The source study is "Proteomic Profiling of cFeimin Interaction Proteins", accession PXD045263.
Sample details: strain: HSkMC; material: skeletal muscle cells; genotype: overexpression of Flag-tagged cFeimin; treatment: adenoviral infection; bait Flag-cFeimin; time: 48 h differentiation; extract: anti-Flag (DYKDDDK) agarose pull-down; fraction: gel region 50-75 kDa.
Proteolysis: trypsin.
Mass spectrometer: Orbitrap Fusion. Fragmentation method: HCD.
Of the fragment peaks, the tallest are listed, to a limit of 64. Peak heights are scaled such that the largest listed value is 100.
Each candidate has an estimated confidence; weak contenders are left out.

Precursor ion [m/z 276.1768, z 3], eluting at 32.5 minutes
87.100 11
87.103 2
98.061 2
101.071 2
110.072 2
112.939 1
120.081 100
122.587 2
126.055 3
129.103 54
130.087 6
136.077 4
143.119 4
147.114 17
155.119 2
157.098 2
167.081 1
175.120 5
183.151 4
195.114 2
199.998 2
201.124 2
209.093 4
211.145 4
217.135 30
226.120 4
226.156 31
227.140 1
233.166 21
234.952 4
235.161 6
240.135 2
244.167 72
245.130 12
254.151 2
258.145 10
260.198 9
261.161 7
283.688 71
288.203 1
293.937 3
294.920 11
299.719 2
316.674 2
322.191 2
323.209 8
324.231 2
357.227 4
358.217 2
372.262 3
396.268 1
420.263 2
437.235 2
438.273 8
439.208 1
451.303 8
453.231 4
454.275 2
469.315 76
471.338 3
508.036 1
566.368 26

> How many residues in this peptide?
It has 7 residues.

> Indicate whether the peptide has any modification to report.
Nope.

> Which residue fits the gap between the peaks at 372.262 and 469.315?
The difference is 97.053, which corresponds to proline (P), residue mass 97.053.

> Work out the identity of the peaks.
[(120.08, "imm F"), (122.59, "y2(2+)"), (129.10, "y1-18"), (130.09, "y1-17"), (147.11, "y1"), (195.11, "int PP"), (217.14, "int FP-28"), (226.16, "y2-18"), (227.14, "y2-17"), (233.17, "a2"), (235.16, "y4(2+)"), (244.17, "y2"), (245.13, "int FP"), (261.16, "b2"), (283.69, "y5(2+)"), (323.21, "int PPK"), (357.23, "y6(2+)"), (358.22, "b3"), (372.26, "y3"), (420.26, "int PPKP"), (451.30, "y4-18"), (469.32, "y4"), (566.37, "y5")]

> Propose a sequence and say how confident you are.
IFPPKPK, probable, 95%